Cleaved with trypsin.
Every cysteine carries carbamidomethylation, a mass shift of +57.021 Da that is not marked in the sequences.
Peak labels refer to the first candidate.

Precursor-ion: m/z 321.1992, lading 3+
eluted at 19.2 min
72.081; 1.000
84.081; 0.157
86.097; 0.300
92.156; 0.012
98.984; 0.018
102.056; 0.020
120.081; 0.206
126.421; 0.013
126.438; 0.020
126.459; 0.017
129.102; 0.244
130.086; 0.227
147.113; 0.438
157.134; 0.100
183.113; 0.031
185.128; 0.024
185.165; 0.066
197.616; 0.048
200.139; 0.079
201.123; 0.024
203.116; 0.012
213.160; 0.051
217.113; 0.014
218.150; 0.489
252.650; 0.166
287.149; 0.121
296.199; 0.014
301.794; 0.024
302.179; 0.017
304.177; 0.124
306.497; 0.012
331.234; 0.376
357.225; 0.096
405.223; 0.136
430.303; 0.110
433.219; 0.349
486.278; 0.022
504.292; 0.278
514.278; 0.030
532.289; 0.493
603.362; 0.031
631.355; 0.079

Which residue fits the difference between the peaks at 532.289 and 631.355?
Measured gap 99.066 versus residue mass 99.068: a match to valine (V).

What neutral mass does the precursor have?
Neutral mass: 960.576 Da; formula: (m/z − 1.00728) × 3.

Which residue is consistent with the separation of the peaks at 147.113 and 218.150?
A difference of 71.037 is observed; it matches alanine (A), residue mass 71.037.

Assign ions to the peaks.
72.081 -> immonium V, 84.081 -> immonium K-17, 86.097 -> immonium L/I, 102.056 -> immonium E, 120.081 -> immonium F, 129.102 -> y1-18, 130.086 -> y1-17, 147.113 -> y1, 157.134 -> int(LA-28), 185.128 -> int(LA), 185.165 -> int(VL-28), 200.139 -> y2-18, 201.123 -> y2-17, 213.160 -> int(VL), 217.113 -> b3^2, 218.150 -> y2, 287.149 -> b2-17, 304.177 -> b2, 331.234 -> y3, 405.223 -> a3, 430.303 -> y4, 433.219 -> b3, 504.292 -> a4, 514.278 -> b4-18, 532.289 -> b4, 603.362 -> a5, 631.355 -> b5

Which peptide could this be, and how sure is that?
* FREVVLAK (0.99)

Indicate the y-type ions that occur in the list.
y1, y2, y3 and y4.

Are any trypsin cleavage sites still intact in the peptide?
Yes; the enzyme missed 1, after R2.

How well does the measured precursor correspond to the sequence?
Using the theoretical m/z of 321.1992, one obtains an error of +0.1 ppm.

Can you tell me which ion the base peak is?
mz=72.081; ion=immonium V; description=the immonium ion of valine